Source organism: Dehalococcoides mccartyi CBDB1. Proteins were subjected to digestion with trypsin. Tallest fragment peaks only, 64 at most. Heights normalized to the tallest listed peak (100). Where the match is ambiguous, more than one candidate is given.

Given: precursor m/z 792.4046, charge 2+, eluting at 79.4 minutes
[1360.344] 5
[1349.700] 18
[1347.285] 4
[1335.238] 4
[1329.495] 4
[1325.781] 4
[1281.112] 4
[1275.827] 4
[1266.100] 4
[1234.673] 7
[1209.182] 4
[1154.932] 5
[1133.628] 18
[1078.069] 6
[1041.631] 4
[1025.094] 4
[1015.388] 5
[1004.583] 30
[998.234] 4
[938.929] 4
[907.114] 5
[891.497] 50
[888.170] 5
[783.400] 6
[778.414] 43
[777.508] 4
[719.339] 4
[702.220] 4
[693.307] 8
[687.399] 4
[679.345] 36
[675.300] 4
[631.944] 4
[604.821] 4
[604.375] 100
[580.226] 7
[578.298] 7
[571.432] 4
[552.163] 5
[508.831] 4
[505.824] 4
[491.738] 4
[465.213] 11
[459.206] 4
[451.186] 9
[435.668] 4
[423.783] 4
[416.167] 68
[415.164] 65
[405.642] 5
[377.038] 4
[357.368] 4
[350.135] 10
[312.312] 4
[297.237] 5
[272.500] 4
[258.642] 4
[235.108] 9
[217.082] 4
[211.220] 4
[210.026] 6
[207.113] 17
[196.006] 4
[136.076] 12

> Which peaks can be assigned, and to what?
891.497 y8; 778.414 y7; 679.345 y6; 1004.583 y9; 1349.700 y12; 1133.628 y10; 207.113 a2; 136.076 imm. Y; 465.213 y4; 350.135 b3; 235.108 b2; 451.186 b4; 693.307 b6; 578.298 y5; 580.226 b5; 1234.673 y11; 783.400 p-H2O 2+; 675.300 b6-H2O; 217.082 int. DT; 459.206 int. DTEL

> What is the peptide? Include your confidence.
YADTELLVTLC(+57.02)SAK
Chance of being right: 0.99

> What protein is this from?
Polyribonucleotide nucleotidyltransferase (pnp, Q3ZXV6), residues 35 to 48.

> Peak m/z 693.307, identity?
m/z 693.307, ion b6, the first 6 residues (YADTEL), charge 1+.

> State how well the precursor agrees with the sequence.
The expected m/z is 792.4029, making the error +2.1 ppm.

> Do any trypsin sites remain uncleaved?
None were missed.